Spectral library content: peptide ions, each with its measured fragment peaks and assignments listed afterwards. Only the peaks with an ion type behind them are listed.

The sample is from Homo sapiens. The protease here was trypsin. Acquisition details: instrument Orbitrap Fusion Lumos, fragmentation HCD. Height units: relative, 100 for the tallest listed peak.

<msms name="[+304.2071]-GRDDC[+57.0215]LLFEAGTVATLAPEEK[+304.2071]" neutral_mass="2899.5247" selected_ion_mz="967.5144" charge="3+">
<productMz>120.081 227.102 305.214 374.699 403.732 451.320 567.798 580.362 641.333 641.834 705.854 709.404 741.373 748.391 769.883 806.458 811.401 820.408 860.936 861.438 869.941 870.442 877.495 905.460 905.961 946.979 947.480 955.983 956.485 990.579 1004.021 1091.626 1092.624 1134.590 1162.665 1281.658 1410.700 1538.755</productMz>
<h>7 6 8 4 20 28 6 20 5 6 15 9 14 8 14 100 21 30 12 14 12 22 35 19 28 21 39 15 21 8 6 6 7 6 8 4 7 4</h>
<ion>"imm F" "internal PE" "whole tag" "b4++" "y4++" "y1+" "b7++" "y2+" "b8++" "b8++ M+1" "b9++" "y3+" "b10++" "b4+" "b11++" "y4+" "b12-H2O++" "b12++" "b13-H2O++" "b13-H2O++ M+1" "b13++" "b13++ M+1" "y5+" "b14++" "b14++ M+1" "b15-H2O++" "b15-H2O++ M+1" "b15++" "b15++ M+1" "y6+" "b16-NH3++" "y7+" "y7+ M+1" "b7+" "y8+" "b8+" "b9+" "b11+"</ion>
</msms>
Conf.: 0.99

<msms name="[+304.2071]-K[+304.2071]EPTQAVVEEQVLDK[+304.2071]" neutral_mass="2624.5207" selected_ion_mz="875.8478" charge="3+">
<productMz>305.214 369.140 387.151 433.783 451.320 532.833 566.347 596.863 632.382 679.431 681.916 731.450 737.517 778.499 795.971 860.493 860.994 866.559 870.178 889.533 906.557 924.521 925.023 974.054 974.557 1017.592 1035.600 1146.631 1164.642 1192.719 1263.718 1362.813 1433.815 1461.893 1462.897</productMz>
<h>10 4 4 16 60 9 55 40 95 79 100 51 9 37 41 34 42 17 8 9 15 24 35 8 15 5 19 6 22 6 21 13 7 6 7</h>
<ion>"whole tag" "internal EEQ-H2O" "internal EEQ" "b2++" "y1+" "b4++" "y2+" "b5++" "b6++" "y3+" "b7++" "b8++" "b1+" "y4+" "b9++" "b10++" "b10++ M+1" "b2+" "precursor-NH3+++" "y5-NH3+" "y5+" "b11++" "b11++ M+1" "b12++" "b12++ M+1" "y6-H2O+" "y6+" "y7-H2O+" "y7+" "b5+" "y8+" "b7+" "y10+" "b8+" "b8+ M+1"</ion>
</msms>
Conf.: 0.99